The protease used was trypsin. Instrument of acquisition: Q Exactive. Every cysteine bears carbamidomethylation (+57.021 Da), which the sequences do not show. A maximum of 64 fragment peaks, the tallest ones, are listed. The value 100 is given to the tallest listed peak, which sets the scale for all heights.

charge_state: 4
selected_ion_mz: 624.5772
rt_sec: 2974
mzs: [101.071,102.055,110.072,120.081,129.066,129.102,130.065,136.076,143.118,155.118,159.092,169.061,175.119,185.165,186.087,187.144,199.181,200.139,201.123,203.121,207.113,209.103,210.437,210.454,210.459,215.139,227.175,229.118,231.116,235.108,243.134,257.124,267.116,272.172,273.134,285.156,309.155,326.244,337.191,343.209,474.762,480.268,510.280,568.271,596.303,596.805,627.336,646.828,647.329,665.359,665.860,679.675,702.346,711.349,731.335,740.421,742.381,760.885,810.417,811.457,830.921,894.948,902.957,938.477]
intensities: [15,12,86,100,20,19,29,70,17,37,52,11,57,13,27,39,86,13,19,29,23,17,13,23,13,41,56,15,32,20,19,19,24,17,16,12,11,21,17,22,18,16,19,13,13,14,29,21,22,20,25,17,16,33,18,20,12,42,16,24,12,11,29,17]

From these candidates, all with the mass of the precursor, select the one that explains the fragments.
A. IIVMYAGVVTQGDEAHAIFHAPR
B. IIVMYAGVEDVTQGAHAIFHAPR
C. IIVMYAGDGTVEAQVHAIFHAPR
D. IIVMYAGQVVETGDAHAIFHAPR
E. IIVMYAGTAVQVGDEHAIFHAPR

Option D, IIVMYAGQVVETGDAHAIFHAPR.

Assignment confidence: 0.99
What each peak is:
175.12,y1
272.17,y2
343.21,y3
480.27,y4
627.34,y5
740.42,y6
811.46,y7
474.76,y8 2+
510.28,y9 2+
596.30,y11 2+
646.83,y12 2+
711.35,y13 2+
760.89,y14 2+
810.42,y15 2+
902.96,y17 2+
938.48,y18 2+
227.18,b2
326.24,b3
702.35,y13-H2O 2+
199.18,a2
129.07,internal AG
186.09,internal GQ
201.12,internal VE-CO
203.12,internal VM-CO
207.11,internal YA-CO
209.10,internal AH
229.12,internal VE
231.12,internal VM
235.11,internal YA
257.12,internal AGQ
285.16,internal GQV
101.07,Imm-Q
102.06,Imm-E
110.07,Imm-H
120.08,Imm-F
136.08,Imm-Y
596.81,y11 2+ isotope
647.33,y12 2+ isotope